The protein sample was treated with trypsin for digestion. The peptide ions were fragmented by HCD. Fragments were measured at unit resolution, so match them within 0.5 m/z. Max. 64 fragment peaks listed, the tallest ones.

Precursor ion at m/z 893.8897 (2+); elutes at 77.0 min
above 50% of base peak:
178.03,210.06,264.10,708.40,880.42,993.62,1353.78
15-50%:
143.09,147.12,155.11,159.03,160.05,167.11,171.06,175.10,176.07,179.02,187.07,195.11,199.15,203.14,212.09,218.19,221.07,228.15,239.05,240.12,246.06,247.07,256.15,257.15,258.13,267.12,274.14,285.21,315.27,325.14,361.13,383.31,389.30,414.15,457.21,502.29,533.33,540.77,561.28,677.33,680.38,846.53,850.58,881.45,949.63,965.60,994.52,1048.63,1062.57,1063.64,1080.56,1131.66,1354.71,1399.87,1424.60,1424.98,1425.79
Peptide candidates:
#1 FFEHFGDLSSADAVMN - 0.99
Mods: none; Precursor error: -1.1 ppm; Bond coverage: 8 of 15
Peak identities:
246.06	y2-H2O
247.07	y2-NH3
264.10	y2
267.12	a2
533.33	a4
540.77	b9++
561.28	b4
677.33	b12++
680.38	a5
708.40	b5
880.42	b7
881.45	b7 13C
993.62	b8
994.52	b8 13C
1062.57	b9-H2O
1063.64	b9-H2O 13C
1080.56	b9
1353.78	b12
1354.71	b12 13C
1424.60	b13